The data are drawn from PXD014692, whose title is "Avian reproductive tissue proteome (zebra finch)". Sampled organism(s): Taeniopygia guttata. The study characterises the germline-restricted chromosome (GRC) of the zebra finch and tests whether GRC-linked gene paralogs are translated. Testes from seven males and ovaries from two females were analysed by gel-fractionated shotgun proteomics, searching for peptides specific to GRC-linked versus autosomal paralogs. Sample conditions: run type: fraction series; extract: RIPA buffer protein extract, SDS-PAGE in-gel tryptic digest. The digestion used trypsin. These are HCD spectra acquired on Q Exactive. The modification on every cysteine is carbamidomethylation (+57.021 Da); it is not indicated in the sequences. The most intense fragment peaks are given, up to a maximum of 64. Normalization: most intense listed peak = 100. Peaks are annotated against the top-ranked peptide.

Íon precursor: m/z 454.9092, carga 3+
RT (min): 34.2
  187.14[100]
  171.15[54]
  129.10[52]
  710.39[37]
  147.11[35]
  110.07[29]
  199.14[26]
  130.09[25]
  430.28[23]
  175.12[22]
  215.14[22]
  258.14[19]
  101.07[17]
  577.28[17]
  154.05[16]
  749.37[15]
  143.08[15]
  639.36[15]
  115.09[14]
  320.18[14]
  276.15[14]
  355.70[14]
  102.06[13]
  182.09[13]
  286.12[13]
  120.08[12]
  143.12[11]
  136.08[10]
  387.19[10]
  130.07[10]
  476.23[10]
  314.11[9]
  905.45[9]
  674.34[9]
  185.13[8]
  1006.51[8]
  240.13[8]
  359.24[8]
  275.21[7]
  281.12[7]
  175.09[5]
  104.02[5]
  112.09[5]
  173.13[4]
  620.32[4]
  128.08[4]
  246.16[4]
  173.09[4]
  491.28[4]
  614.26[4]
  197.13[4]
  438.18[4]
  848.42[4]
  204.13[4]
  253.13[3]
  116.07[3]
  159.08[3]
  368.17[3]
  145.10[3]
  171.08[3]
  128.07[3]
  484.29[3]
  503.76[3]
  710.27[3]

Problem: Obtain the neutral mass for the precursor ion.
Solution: By the relation M = (m/z − 1.00728) × 3, M is 1361.706 Da.

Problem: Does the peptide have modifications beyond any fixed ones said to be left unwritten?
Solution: No modifications to list.

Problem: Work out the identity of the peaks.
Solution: y1 = 147.11, y2 = 275.21, y4 = 491.28, y5 = 620.32, y6 = 749.37, y8 = 905.45, y9 = 1006.51, y9++ = 503.76, b2 = 215.14, y1-H2O = 129.10, y1-NH3 = 130.09, b2-H2O = 197.13, a2 = 187.14, internal TGV-H2O = 240.13, internal TGV = 258.14, internal TGVE = 387.19, immonium E = 102.06

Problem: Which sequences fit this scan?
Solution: TLAATGVEESEKK
Confidence in the match: 99%

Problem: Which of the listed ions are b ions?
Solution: b2.